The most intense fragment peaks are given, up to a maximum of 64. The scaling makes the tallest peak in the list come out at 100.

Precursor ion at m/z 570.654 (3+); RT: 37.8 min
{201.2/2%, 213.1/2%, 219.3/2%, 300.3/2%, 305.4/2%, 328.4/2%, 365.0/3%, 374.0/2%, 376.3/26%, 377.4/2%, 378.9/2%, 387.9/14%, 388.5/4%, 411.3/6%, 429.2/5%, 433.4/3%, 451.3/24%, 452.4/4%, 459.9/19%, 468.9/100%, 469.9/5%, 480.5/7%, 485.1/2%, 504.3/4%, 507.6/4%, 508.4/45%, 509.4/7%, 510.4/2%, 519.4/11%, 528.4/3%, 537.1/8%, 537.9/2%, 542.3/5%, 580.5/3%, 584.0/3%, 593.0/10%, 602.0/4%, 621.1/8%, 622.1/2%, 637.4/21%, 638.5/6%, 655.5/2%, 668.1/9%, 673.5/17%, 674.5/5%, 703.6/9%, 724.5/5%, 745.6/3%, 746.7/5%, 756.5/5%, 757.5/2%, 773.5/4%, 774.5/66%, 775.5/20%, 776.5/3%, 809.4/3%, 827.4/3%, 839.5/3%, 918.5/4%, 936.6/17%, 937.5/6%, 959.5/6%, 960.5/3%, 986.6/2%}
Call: [+304.2054]-APSLTPDSEGK[+304.2054] [0.99]
Calculated monoisotopic mass: 1708.9457 Da
Bond coverage: 8 of 10
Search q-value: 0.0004
Order not fixed by the main ion series: P2-L4
Interpreted peaks:
y6^2 468.9
b5 774.5
y2 508.4
b1 376.3
y1 451.3
y3 637.4
b5 iso1 775.5
y6-H2O^2 459.9
y6 936.6
b4 673.5
b5^2 387.9
y7^2 519.4
b9-H2O^2 593.0
y10^2 668.1
y2 iso1 509.4
y6 iso1 937.5
y3 iso1 638.5
b3-H2O 542.3
y4 724.5
b4 iso1 674.5
b5-H2O 756.5
b9^2 602.0
y1 iso1 452.4
y6-H2O 918.5
y1-H2O 433.4
y5 839.5
b1 iso1 377.4
b7 986.6
b5-H2O iso1 757.5

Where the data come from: organism=Rattus rattus. Recorded for this sample: material: INS-1E insulinoma cells; strain: INS-1E. Peptides were generated by digestion with trypsin. For these measurements the instrument was LTQ Orbitrap Velos and fragmentation was done by CID. Fragments were measured at unit resolution, so match them within 0.5 m/z.